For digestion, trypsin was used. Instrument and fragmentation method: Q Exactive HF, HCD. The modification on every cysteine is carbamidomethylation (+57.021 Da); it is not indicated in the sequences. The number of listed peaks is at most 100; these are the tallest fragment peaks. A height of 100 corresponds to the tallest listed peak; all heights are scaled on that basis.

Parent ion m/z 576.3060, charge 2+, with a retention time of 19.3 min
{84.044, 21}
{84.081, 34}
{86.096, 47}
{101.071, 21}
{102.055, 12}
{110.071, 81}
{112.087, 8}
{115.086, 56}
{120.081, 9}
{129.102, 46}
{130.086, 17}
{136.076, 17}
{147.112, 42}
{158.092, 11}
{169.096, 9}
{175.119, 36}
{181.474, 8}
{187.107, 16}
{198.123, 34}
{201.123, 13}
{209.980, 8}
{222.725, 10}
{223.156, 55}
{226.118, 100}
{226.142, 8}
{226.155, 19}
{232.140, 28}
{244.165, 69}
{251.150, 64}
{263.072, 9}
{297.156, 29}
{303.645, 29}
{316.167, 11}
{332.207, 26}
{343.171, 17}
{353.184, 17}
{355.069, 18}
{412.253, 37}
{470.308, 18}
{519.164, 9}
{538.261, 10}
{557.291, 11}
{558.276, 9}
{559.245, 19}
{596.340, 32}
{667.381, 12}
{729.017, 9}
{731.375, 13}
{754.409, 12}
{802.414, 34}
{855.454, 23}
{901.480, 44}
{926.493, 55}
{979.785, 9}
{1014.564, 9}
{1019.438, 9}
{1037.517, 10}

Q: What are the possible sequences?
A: PQATSAPSPAPK
Probability correct: 99%

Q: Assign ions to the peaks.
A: 84.04 imm Q-NH3, 84.08 imm K-NH3, 101.07 imm Q, 129.10 y1-H2O, 130.09 y1-NH3, 147.11 y1, 198.12 a2, 226.12 b2, 226.16 y2-H2O, 244.17 y2, 297.16 b3, 353.18 APSP internal, 412.25 y4, 538.26 b6-H2O, 596.34 y6, 667.38 y7, 754.41 y8, 855.45 y9, 926.49 y10, 1037.52 y11-NH3